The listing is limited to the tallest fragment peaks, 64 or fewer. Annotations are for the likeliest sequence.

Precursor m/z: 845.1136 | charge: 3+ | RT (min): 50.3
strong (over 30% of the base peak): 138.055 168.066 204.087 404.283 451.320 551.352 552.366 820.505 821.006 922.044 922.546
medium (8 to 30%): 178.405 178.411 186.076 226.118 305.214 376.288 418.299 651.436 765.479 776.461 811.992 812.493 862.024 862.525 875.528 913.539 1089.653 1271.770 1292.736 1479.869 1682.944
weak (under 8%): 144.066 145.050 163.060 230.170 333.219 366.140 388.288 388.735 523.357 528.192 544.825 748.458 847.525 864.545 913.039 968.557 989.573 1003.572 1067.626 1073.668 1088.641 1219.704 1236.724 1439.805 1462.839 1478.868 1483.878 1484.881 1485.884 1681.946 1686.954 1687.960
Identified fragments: 138.055 = oxonium HexNAc fragment; 144.066 = oxonium HexNAc fragment; 168.066 = oxonium HexNAc-2H2O; 186.076 = oxonium HexNAc-H2O; 204.087 = oxonium HexNAc; 226.118 = internal PQ; 305.214 = intact tag; 366.140 = oxonium HexHexNAc; 376.288 = a(1); 404.283 = b(1); 451.320 = y(1); 523.357 = a(2); 528.192 = oxonium Hex2HexNAc; 551.352 = b(2); 552.366 = y(2); 651.436 = y(3); 748.458 = y(4)-NH3; 765.479 = y(4); 776.461 = b(4); 820.505 = Y0(2+); 821.006 = Y0(2+) 13C; 847.525 = y(5)-NH3; 864.545 = y(5); 875.528 = b(5); 922.044 = Y1(2+); 922.546 = Y1(2+) 13C; 989.573 = b(6); 1088.641 = b(7); 1089.653 = y(7); 1219.704 = y(8)-NH3; 1236.724 = y(8)
What it could be:
1. (tmtpro)-VFPQVN(HexNAc2Hex3)VTK(tmtpro) isolated at M+1 (prob. 90%)
PTMs: a TMTpro tag on the N-terminus, an N-glycan of composition HexNAc2Hex3 on N6 and a TMTpro tag on K9
Formula: C98[13C]14H184N16[15N]4O44
Intensity explained: 75%
Bond coverage: 7 of 8
Protein match: Alpha-N-acetylglucosaminidase (NAGLU, P54802)
Species: Homo sapiens
Order not fixed by the main ion series: P3-Q4

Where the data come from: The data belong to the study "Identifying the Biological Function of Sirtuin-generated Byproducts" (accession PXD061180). The sample under study is from Homo sapiens. Sample details: strain: HCT116; material: cell lysate; extract: soluble fraction after 48-58 °C heat gradient; multiplexed treatments: water control, O-acetyl-ADP-ribose, ADP-ribose, nicotinamide, NAD, AMP (1 mM each). Proteins were subjected to digestion with trypsin. The measurements used Orbitrap Fusion Lumos as the mass spectrometer and HCD for fragmentation.